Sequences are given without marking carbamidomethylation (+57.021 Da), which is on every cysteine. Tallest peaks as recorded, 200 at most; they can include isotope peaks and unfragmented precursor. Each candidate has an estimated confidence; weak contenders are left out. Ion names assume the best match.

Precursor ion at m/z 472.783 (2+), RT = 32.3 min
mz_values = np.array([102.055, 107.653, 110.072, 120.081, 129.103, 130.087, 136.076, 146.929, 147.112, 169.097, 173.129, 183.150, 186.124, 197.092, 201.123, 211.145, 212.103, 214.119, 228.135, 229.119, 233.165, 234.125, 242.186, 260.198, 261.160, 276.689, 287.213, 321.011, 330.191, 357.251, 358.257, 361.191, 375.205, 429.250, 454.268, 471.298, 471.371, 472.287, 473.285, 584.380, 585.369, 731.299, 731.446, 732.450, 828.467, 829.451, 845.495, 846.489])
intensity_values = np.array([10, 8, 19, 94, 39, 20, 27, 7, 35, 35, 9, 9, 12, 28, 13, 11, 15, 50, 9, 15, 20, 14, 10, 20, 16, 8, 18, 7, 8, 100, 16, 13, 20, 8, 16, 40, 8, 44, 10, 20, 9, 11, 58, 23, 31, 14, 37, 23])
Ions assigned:
y_1 +K 147.112
y_2 +L 260.198
y_3 +P 357.251
y_5 +LN 584.380
y_6 +F 731.446
y_7 +N 845.495
b_2 +VN 214.119
b_3 +F 361.191
y_1-H2O 129.103
y_1-NH3 130.087
y_2-H2O 242.186
y_4-NH3 454.268
y_7-NH3 828.467
b_2-NH3 197.092
a_2 186.124
internal PL-CO 183.150
internal PL 211.145
internal NP 212.103
internal LN 228.135
internal FL-CO 233.165
internal FL 261.160
internal NFL 375.205
immonium F 120.081
y_3 iso1 358.257
y_6 iso1 732.450
Peptide candidates:
  VNFLNPLK (prob. 99%)
PTMs: none | Monoisotopic mass: 943.5491 Da | Bond coverage: 6 of 7 | Stretches of unproven order: L4-N5

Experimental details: Sample details: organism: Plasmodium falciparum; strain: NF54; extract: streptavidin pull-down of biotinylated proteins; method: nanoLC-MS/MS Orbitrap Exploris 480 DDA positive mode. Protein digestion was performed with trypsin. Fragmented using HCD.